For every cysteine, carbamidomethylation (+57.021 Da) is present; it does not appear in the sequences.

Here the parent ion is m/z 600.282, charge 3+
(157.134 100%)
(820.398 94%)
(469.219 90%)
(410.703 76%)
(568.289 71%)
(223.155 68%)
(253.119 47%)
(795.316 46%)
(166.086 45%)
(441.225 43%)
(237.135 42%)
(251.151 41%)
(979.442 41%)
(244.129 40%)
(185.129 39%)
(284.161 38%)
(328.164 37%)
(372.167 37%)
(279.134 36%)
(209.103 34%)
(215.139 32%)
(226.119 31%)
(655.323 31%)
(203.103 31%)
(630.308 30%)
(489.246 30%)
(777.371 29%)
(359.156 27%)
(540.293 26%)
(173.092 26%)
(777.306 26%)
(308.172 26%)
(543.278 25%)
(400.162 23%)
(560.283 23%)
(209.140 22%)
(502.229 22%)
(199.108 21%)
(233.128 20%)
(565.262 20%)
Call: ALDKDSFSDPYAHVSF
ID confidence: secure, 99%
Alternative assignments: n/a
Modifications: none
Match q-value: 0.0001
From protein: Myoferlin (Myof, Q69ZN7)
Position in protein: 1140-1155
Taxon: Mus musculus
Measured neutral mass: 1797.824 Da
Order not shown by the fragments: A1-L2, D3-D5, S8-D9, P10-Y11, H13-V14
Marked peaks: a2 at 157.13, y1 at 166.09, b2 at 185.13, y2 at 253.12, internal AHV at 308.17, internal DKD at 359.16, internal YAH at 372.17, y7(2+) at 410.70, internal PYAH at 469.22, y4 at 489.25, b5 at 543.28, y5 at 560.28, internal PYAHV at 568.29, b6 at 630.31, internal PYAHVS at 655.32, b7 at 777.37, y7 at 820.40, b9 at 979.44

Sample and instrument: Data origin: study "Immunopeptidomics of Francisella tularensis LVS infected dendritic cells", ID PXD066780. Sample preparation did not include digestion with a protease. Mass spectrometer: Q Exactive.